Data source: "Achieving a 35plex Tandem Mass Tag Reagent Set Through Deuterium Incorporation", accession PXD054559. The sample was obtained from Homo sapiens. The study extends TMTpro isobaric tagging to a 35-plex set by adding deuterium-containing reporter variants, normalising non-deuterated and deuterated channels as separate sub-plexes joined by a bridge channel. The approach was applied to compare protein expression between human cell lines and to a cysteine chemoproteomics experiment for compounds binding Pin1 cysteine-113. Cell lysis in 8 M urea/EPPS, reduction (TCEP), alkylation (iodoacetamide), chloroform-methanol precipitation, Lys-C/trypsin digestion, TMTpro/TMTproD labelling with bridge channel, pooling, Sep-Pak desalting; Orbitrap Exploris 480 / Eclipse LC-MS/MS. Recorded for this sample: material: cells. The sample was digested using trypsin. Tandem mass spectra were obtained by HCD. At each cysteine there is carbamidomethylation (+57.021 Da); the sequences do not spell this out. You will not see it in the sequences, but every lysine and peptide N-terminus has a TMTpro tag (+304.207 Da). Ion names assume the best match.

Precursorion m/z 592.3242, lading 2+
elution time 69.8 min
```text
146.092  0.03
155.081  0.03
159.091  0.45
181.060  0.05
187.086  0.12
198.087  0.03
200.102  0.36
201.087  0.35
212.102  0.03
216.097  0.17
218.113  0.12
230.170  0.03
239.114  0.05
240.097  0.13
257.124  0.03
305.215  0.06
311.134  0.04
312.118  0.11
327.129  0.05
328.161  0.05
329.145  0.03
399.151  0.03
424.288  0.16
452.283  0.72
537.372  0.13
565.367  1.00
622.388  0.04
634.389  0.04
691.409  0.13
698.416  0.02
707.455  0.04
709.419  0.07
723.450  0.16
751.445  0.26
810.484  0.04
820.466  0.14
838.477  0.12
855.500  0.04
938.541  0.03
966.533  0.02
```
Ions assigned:
* 218.113 = y2
* 452.283 = b1
* 565.367 = b2
* 751.445 = b3
* 838.477 = b4
* 966.533 = b5
* 200.102 = y2-H2O
* 201.087 = y2-NH3
* 328.161 = y3-H2O
* 329.145 = y3-NH3
* 820.466 = b4-H2O
* 424.288 = a1
* 537.372 = a2
* 723.450 = a3
* 810.484 = a4
* 938.541 = a5
* 198.087 = internal-SQ-H2O
* 216.097 = internal-SQ
* 257.124 = internal-QQ
* 159.091 = immonium W
* 305.215 = intact tag
Peptide: FLWSQQA
Assignment confidence: probable, 95%
Mods: only the fixed ones
Share of listed intensity explained: 80%
Bond coverage: 5 of 6
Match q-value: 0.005
From protein: BLOC-2 complex member HPS5 (HPS5, Q9UPZ3)
Protein's organism: Homo sapiens
Stretches of unproven order: Q6-A7